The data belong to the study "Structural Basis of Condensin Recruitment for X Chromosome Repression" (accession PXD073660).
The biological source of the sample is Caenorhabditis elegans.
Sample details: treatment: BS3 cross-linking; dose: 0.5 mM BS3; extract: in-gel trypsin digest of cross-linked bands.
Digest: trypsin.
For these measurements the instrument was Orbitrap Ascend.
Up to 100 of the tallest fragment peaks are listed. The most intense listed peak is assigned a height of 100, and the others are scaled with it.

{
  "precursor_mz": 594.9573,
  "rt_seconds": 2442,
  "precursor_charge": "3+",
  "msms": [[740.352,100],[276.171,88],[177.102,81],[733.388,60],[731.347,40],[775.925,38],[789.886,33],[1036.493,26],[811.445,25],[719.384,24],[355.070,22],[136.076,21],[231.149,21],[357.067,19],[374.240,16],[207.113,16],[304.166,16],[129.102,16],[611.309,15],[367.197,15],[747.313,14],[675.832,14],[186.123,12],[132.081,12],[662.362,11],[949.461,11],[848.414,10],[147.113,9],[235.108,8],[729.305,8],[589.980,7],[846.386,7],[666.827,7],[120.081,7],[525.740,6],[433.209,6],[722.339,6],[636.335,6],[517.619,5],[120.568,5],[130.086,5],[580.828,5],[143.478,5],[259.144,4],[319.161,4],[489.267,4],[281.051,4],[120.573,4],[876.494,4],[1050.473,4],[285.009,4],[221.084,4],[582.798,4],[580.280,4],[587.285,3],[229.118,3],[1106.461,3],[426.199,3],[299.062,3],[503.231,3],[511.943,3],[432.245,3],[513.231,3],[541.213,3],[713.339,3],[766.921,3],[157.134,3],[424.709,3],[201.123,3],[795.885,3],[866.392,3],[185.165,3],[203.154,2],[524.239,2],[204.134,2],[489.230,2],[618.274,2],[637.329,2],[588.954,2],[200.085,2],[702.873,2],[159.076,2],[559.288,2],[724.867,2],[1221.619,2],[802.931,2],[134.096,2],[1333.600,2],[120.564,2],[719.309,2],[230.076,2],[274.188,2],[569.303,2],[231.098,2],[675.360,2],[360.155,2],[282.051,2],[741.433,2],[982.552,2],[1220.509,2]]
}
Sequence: (+57.02)-FVEEGKSTDPFDGGIK 80%; or something unlisted 20%
Matched peaks:
- 147.113: y1
- 374.240: y4
- 489.267: y5
- 636.335: y6
- 733.388: y7
- 367.197: y7++
- 848.414: y8
- 424.709: y8++
- 949.461: y9
- 1036.493: y10
- 582.798: y11++
- 1221.619: y12
- 611.309: y12++
- 675.832: y13++
- 740.352: y14++
- 789.886: y15++
- 304.166: b2
- 433.209: b3
- 1050.473: b9
- 525.740: b9++
- 129.102: y1-H2O
- 130.086: y1-NH3
- 666.827: y13-H2O++
- 731.347: y14-H2O++
- 177.102: a1
- 276.171: a2
- 588.954: p-H2O+++
- 186.123: internal GK
- 201.123: internal VE-CO
- 229.118: internal VE
- 230.076: internal DGG
- 360.155: internal DPF
- 587.285: internal PFDGGI
- 120.081: immonium F